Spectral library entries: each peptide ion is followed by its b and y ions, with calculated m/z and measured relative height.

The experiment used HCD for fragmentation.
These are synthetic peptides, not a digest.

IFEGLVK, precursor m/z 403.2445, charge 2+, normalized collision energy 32
692.398 100 y6+, 545.329 60 y5+
447.224 21 b4+, 416.287 35 y4+
359.265 6 y3+, 346.703 1 y6++
261.160 8 b2+, 246.181 38 y2+
147.113 21 y1+

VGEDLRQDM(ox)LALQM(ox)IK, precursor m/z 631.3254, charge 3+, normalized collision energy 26
1244.594 1 b11+, 1060.473 7 b9+
979.531 3 y8+, 913.437 4 b8+
896.950 100 y15++, 868.440 28 y14++
832.496 9 y7+, 816.890 4 b14++
803.918 22 y13++, 798.410 1 b7+
746.405 19 y12++, 719.412 29 y6+
689.863 11 y11++, 670.352 1 b6+
648.375 30 y5+, 622.801 9 b11++
587.282 6 b10++, 535.291 10 y4+
530.740 18 b9++, 457.222 4 b8++
407.232 4 y3+, 401.167 4 b4+
286.140 5 b3+, 260.197 1 y2+
157.097 13 b2+, 147.113 4 y1+

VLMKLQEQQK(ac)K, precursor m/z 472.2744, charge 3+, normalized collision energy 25
943.521 8 y7+, 830.437 4 y6+
702.378 3 y5+, 658.374 53 y10++
601.832 100 y9++, 573.336 3 y4+
536.311 11 y8++, 472.264 11 y7++
445.277 1 y3+, 317.218 3 y2+
213.160 10 b2+, 147.113 2 y1+

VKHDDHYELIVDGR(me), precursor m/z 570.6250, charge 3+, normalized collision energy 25
1230.611 1 y10+, 1137.532 3 b9+
1024.448 4 b8+, 978.525 5 y8+
895.406 2 b7+, 815.462 14 y7+
805.900 5 y13++, 741.852 100 y12++
732.859 17 b12++, 732.342 6 b6+
686.420 21 y6+, 675.346 5 b11++
673.323 11 y11++, 625.812 23 b10++
615.809 5 y10++, 595.283 4 b5+
573.336 28 y5+, 569.270 44 b9++
558.296 5 y9++, 512.728 34 b8++
489.766 2 y8++, 480.257 2 b4+
460.251 32 y4+, 448.206 16 b7++
366.675 5 b6++, 365.230 1 b3+
361.183 9 y3+, 287.171 1 y5++
246.156 28 y2+, 228.171 15 b2+

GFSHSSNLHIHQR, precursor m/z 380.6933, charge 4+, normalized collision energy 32
1004.538 2 y8+, 803.464 4 y6+
717.295 1 b7+, 690.379 34 y5+
614.818 3 y10++, 553.320 77 y4+
546.289 55 y9++, 502.773 13 y8++
459.257 7 y7++, 440.236 100 y3+
439.225 22 y11+++, 410.215 29 y10+++
402.235 6 y6++, 345.693 30 y5++
303.178 25 y2+, 277.164 8 y4++
220.622 13 y3++, 205.097 6 b2+
175.119 34 y1+

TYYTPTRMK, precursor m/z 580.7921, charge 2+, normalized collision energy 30
1059.529 3 y8+, 1014.471 2 b8+
896.466 100 y7+, 733.403 52 y6+
632.355 87 y5+, 535.302 2 y4+
530.268 7 y8++, 529.229 5 b4+
448.737 11 y7++, 428.182 14 b3+
367.205 6 y6++, 316.681 12 y5++
265.118 69 b2+, 147.113 5 y1+

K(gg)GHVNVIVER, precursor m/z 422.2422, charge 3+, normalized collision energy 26
828.494 1 y7+, 749.405 5 b6+
729.425 4 y6+, 650.337 3 b5+
615.382 5 y5+, 536.294 2 b4+
516.314 24 y4+, 511.791 3 y9++
483.280 3 y8++, 437.226 4 b3+
403.230 100 y3+, 375.206 6 b6++
325.672 9 b5++, 304.162 6 y2+
268.651 2 b4++, 258.661 4 y4++
202.119 2 y3++, 175.119 4 y1+

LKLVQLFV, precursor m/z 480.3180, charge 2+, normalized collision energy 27
846.545 9 y7+, 842.550 38 b7+
695.481 100 b6+, 582.397 37 b5+
506.297 14 y4+, 454.339 11 b4+
378.239 11 y3+, 355.270 10 b3+
348.244 9 b6++, 291.702 10 b5++
265.155 97 y2+, 242.186 15 b2+
118.086 33 y1+

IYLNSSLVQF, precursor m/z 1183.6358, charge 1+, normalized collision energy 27
1018.557 28 b9+, 907.488 20 y8+
890.498 84 b8+, 791.430 78 b7+
678.346 100 b6+, 593.329 18 y5+
591.314 32 b5+, 504.282 34 b4+
393.213 10 y3+, 390.239 30 b3+
294.145 47 y2+, 277.155 56 b2+

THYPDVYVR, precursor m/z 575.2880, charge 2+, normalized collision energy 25
911.462 91 y7+, 748.399 100 y6+
651.346 3 y5+, 614.257 3 b5+
536.319 12 y4+, 524.764 17 y8++
456.235 4 y7++, 437.251 1 y3+
402.177 72 b3+, 239.114 99 b2+
175.119 3 y1+